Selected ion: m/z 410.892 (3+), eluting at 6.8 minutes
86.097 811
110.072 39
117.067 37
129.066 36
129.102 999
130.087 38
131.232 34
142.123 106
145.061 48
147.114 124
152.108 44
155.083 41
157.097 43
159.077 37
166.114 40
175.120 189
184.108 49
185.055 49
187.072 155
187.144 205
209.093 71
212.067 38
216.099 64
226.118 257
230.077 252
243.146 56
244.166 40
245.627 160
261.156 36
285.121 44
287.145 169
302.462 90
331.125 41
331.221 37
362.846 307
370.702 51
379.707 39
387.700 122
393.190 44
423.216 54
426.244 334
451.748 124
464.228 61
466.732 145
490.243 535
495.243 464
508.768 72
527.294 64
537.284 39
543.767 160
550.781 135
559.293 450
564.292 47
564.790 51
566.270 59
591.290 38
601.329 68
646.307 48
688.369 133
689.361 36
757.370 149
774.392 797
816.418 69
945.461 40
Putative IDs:
#1 LTNKPMRENK, 99%
Chemical formula: C51H91N17O16S
Calculated mass: 1229.6550 Da
Intensity explained: 45%
Backbone bonds with an ion: 6 of 9
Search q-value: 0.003
Order not shown by the fragments: P5-E8
Matched peaks:
86.097 811 imm L/I
110.072 39 ?
117.067 37 ?
129.066 36 ?
129.102 999 y1-H2O
130.087 38 y1-NH3
131.232 34 ?
142.123 106 ?
145.061 48 ?
147.114 124 y1
152.108 44 ?
155.083 41 ?
157.097 43 ?
159.077 37 ?
166.114 40 ?
175.120 189 ?
184.108 49 ?
185.055 49 ?
187.072 155 ?
187.144 205 a2
209.093 71 ?
212.067 38 ?
216.099 64 ?
226.118 257 ?
230.077 252 ?
243.146 56 y2-H2O
244.166 40 ?
245.627 160 ?
261.156 36 y2
285.121 44 ?
287.145 169 ?
302.462 90 ?
331.125 41 ?
331.221 37 ?
362.846 307 ?
370.702 51 ?
379.707 39 ?
387.700 122 y6²⁺
393.190 44 ?
423.216 54 ?
426.244 334 ?
451.748 124 y7²⁺
464.228 61 ?
466.732 145 ?
490.243 535 ?
495.243 464 ?
508.768 72 y8²⁺
527.294 64 ?
537.284 39 ?
543.767 160 ?
550.781 135 y9-NH3²⁺
559.293 450 y9²⁺
564.292 47 ?
564.790 51 ?
566.270 59 ?
591.290 38 ?
601.329 68 ?
646.307 48 ?
688.369 133 ?
689.361 36 ?
757.370 149 y6-NH3
774.392 797 y6
816.418 69 ?
945.461 40 ?

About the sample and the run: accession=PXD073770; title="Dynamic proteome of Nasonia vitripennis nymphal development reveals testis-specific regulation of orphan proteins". Sample from Nasonia vitripennis. The proteins had been digested by trypsin. The spectra were recorded on Q Exactive HF.